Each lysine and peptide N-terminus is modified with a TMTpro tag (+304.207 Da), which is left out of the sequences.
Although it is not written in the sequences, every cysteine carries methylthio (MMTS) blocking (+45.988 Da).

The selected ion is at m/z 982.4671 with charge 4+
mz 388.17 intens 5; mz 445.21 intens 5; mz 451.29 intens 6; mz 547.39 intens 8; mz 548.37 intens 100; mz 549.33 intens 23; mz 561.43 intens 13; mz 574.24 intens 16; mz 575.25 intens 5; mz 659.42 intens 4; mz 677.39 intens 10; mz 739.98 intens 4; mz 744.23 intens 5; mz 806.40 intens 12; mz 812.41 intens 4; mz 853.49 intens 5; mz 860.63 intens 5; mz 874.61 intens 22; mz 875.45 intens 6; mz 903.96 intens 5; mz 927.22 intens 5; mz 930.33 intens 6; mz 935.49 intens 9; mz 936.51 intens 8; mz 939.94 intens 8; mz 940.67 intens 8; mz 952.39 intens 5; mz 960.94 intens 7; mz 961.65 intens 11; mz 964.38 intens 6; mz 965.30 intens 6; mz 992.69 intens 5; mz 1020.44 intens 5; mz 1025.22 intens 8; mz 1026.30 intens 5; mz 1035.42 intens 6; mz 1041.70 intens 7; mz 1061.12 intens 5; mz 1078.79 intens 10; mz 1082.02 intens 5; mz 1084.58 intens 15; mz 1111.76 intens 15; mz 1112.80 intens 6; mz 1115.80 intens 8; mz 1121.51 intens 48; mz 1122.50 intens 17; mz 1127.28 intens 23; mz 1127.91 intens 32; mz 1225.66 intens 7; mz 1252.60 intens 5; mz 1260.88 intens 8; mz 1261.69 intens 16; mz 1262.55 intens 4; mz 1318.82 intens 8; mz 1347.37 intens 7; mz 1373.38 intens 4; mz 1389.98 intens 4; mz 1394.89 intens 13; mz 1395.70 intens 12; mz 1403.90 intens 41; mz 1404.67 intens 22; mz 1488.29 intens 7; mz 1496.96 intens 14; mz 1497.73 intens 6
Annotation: 451.29 y1 +K; 548.37 y2 +P; 677.39 y3 +E; 806.40 y4 +E; 935.49 y5 +E; 853.49 y12^2; 903.96 y13^2 +T; 960.94 y14^2 +N; 1025.22 y15^2 +Q; 1020.44 b7; 939.94 b15^2; 1061.12 b17^2 +QN; 1111.76 b18^2 +T; 1318.82 b22^2; 1496.96 b25^2 +GIW; 659.42 y3-H2O; 561.43 y6^2 or b8^2; 1121.51 b8 or y6; 1394.89 b24-H2O^2 or y22-H2O^2; 1403.90 y22^2 or b24^2; 549.33 y2 iso1
Best candidate: LADDADDTPMEESALQNTNNAN(deam)GIWEEEPK, low, 60%; alternatively LADDADDTPMEESALQNTNN(deam)ANGIWEEEPK, very low, 10%; alternatively LADDADDTPMEESALQNTN(deam)NANGIWEEEPK, very low, 10%
Neutral mass: 3925.839 Da

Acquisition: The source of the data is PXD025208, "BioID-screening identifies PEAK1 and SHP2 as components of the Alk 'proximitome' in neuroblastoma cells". The sample was prepared from Homo sapiens. Sample details: strain: neuroblastoma cell line expressing inducible ALK-BirA*; material: cells; extract: streptavidin pull-down of biotinylated proteins. The protease used was trypsin. Which instrument and fragmentation? Orbitrap Fusion Lumos and CID. Low-resolution MS/MS; allow 0.5 m/z on fragment masses.